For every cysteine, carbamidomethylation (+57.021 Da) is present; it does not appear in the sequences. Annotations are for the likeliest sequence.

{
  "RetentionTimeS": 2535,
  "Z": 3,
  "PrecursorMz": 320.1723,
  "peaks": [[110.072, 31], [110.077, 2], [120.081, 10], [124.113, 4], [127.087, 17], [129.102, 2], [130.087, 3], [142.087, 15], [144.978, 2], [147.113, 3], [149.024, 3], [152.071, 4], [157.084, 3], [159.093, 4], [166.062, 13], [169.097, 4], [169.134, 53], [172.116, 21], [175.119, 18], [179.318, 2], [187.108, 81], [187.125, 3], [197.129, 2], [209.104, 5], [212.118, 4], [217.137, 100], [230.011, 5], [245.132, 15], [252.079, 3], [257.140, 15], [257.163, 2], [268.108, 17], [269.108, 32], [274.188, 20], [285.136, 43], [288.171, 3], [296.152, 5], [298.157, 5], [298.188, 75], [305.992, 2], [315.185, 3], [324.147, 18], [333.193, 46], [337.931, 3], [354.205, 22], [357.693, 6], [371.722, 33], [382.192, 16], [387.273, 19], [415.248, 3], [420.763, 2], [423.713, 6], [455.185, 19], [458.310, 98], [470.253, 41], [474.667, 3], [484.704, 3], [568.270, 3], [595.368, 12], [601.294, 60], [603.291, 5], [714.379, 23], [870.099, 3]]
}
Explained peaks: y1 +R (175.119) | y2 +V (274.188) | y3 +L (387.273) | y4 +A (458.310) | y5 +H (595.368) | y5++ (298.188) | y6++ +F (371.722) | y2-NH3 (257.163) | Imm-H (110.072) | Imm-F (120.081)
Leading candidate: Q(deam)SFHALVR
P(correct): 75%
Could also be: QSFHALVR picked at isotope +1 (15%); LMIMHWK (5%)
Neutral mass: 957.495 Da

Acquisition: The sample material stems from Homo sapiens. The peptide ions were fragmented by HCD.